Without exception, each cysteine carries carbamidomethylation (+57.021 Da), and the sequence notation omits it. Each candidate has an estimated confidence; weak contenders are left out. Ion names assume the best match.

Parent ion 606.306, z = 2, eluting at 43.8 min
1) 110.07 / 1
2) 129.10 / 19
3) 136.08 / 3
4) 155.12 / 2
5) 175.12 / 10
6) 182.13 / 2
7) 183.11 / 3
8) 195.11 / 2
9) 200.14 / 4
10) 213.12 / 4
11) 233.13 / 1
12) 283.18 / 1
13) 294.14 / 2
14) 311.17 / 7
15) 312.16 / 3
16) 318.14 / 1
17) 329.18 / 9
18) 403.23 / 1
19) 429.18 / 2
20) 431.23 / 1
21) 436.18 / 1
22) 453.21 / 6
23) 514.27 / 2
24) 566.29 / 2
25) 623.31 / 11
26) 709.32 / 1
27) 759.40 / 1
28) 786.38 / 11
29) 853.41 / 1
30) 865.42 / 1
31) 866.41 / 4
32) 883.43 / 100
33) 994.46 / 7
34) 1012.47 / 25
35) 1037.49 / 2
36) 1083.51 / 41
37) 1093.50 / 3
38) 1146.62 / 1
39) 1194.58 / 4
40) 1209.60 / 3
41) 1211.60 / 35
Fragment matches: {"136.08": "imm Y", "175.12": "y1", "182.13": "b2-H2O", "183.11": "b2-NH3", "200.14": "b2", "311.17": "b3-H2O", "318.14": "int(PYG)", "329.18": "b3", "431.23": "int(PYGI)", "436.18": "y3-NH3", "453.21": "y3", "566.29": "y4", "623.31": "y5", "709.32": "int(PYGIYD)", "759.40": "b7", "786.38": "y6", "865.42": "y7-H2O", "866.41": "y7-NH3", "883.43": "y7", "994.46": "y8-H2O", "1012.47": "y8", "1037.49": "b9", "1083.51": "y9", "1211.60": "parent"}
Possible identities:
1. KAEPYGIYDR	very high, 99%
Share of listed intensity explained: 85%
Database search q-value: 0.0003
Neutral mass: 1210.597 Da
Order taken from the database: Y8-D9

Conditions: Proteolytic enzyme: trypsin. Data acquired on Orbitrap Exploris 480.